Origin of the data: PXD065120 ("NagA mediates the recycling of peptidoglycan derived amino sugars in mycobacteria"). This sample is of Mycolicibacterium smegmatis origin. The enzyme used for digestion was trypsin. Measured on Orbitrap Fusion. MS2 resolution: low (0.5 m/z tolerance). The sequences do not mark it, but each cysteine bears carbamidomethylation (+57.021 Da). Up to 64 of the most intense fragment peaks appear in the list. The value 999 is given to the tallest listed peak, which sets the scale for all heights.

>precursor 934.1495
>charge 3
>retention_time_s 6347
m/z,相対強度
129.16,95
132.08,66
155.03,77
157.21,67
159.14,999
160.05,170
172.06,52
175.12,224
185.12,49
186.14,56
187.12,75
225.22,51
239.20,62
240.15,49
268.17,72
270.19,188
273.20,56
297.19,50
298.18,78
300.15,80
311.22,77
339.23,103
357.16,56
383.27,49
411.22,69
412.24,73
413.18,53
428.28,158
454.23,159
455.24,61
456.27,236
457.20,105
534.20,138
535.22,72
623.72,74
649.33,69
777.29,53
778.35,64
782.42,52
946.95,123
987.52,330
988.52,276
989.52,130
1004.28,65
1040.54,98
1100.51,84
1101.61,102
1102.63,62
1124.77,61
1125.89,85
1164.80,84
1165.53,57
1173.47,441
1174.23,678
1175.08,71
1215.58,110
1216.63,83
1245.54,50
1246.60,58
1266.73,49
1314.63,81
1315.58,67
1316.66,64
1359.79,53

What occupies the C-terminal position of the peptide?
It is arginine (R).

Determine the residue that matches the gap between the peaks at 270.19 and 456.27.
Between the peaks lies a gap of 186.08, matching tryptophan (W), for which the residue mass is 186.08.

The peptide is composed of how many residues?
26 residues long.

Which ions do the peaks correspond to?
{"175.12": "y1 +R", "534.20": "y4 +MID", "649.33": "y5 +D", "777.29": "y6 +Q", "987.52": "y8 +PL", "1100.51": "y9 +I", "1215.58": "y10 +D", "1314.63": "y11 +V", "1124.77": "y21^2", "1173.47": "y22^2 +P", "270.19": "b3 +VGL", "456.27": "b4 +W", "273.20": "y2-NH3", "129.16": "a2", "428.28": "a4", "946.95": "y17^2 or b19-H2O^2", "159.14": "imm. W", "1216.63": "y10 13C", "1315.58": "y11 13C"}

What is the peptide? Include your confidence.
VGLWPGLADTFGSGKVDIPLQDMIDR 99%

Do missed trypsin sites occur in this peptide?
Missed after K15; count 1.

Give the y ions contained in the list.
y1, y4, y5, y6, y8, y9, y10, y11, y21 and y22.

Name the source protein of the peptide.
3-hydroxyacyl-CoA dehydrogenase (MSMEG_5720, A0R465), residues 613 to 638.